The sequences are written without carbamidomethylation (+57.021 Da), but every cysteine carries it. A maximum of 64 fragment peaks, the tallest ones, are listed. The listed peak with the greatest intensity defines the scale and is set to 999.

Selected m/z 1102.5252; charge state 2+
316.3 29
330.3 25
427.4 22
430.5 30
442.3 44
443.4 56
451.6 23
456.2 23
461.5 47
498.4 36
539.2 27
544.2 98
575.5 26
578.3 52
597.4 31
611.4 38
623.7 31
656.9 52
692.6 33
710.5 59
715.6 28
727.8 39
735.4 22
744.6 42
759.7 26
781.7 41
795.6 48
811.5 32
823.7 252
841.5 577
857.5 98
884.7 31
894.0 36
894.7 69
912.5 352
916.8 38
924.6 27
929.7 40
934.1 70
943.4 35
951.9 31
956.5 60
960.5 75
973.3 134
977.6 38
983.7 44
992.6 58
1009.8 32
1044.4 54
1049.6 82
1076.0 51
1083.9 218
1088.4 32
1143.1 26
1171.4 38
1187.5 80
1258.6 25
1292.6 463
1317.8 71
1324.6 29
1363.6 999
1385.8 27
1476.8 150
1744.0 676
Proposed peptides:
- M[Oxidation]LSIPGLIAPNEIQDEM[Oxidation]VDS 90%
Molecular formula: C93H154N22O35S2; Calculated monoisotopic mass: 2203.0388 Da; Error: -1.4 ppm; Protein's organism: Arabidopsis thaliana; Precursor neutral mass: 2203.036 Da; Order not fixed by the main ion series: M1-I4, P5-I8, N11-S20
Annotated peaks: 1292.6 y11; 1363.6 y12; 1744.0 y16; 461.5 b4; 841.5 b8; 912.5 b9; 1009.8 b10; 578.3 y5-18; 330.3 b3-18; 443.4 b4-18; 597.4 b6-18; 710.5 b7-18; 823.7 b8-18; 894.7 b9-18; 884.7 a9; 1476.8 y13 or b14-17

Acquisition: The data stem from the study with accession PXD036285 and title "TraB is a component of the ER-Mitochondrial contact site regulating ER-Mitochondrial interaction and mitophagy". The sample material stems from Arabidopsis thaliana. Experimental condition: material: cell suspension culture; strain: PSB-D. The protein sample was treated with trypsin for digestion. Spectra were acquired on LTQ Orbitrap Velos. MS2 resolution: low (0.5 m/z tolerance).